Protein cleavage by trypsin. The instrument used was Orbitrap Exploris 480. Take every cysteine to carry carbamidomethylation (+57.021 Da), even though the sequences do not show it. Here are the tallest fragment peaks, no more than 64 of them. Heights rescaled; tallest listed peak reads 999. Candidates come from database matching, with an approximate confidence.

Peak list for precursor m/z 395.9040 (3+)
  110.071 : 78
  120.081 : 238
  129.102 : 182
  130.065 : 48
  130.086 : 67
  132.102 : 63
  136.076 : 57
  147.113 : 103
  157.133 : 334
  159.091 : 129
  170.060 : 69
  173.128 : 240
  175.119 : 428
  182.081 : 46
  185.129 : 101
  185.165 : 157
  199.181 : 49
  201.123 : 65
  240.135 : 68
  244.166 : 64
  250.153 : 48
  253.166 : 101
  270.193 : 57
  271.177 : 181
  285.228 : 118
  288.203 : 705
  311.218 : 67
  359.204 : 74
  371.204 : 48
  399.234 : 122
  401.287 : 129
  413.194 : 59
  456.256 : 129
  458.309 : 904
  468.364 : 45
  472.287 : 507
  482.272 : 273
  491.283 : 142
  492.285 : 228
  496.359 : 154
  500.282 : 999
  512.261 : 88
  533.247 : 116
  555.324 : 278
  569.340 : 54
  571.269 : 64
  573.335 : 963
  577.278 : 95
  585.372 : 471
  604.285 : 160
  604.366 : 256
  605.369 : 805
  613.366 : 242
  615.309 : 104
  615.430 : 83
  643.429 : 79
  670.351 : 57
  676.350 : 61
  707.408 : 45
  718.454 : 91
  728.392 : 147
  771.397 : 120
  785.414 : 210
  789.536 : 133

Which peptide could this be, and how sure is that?
IRETLDGIIR
Confidence in the match: high, 99%
Alternative assignments: -

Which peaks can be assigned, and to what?
y1 (175.119), b2-NH3 (253.166), b2 (270.193), y2-NH3 (271.177), y2 (288.203), b3 (399.234), y3 (401.287), y4 (458.309), a4 (472.287), b4-H2O (482.272), b4 (500.282), y5-H2O (555.324), y5 (573.335), a5 (585.372), b5 (613.366), b6 (728.392), b7 (785.414)